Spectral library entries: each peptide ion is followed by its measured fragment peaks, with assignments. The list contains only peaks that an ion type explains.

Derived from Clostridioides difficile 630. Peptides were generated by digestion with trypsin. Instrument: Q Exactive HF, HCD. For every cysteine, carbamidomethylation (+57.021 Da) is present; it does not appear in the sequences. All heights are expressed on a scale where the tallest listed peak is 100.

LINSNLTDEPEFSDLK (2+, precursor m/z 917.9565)
120.0810 17 imm. F
129.1022 33 y1-H2O
130.0865 9 y1-NH3
147.1126 41 y1
199.1805 78 a2
202.0816 35 int(NS)
227.1741 36 b2
260.1967 10 y2
341.2173 13 b3
429.2110 14 int(INSN)
462.2549 9 y4
576.2277 15 int(PEFSD)
609.3250 17 y5
835.4177 100 y7
946.4429 10 y8-H2O
964.4517 33 y8
1079.4877 33 y9
1180.5349 83 y10
1293.6151 17 y11
Assignment confidence: 99%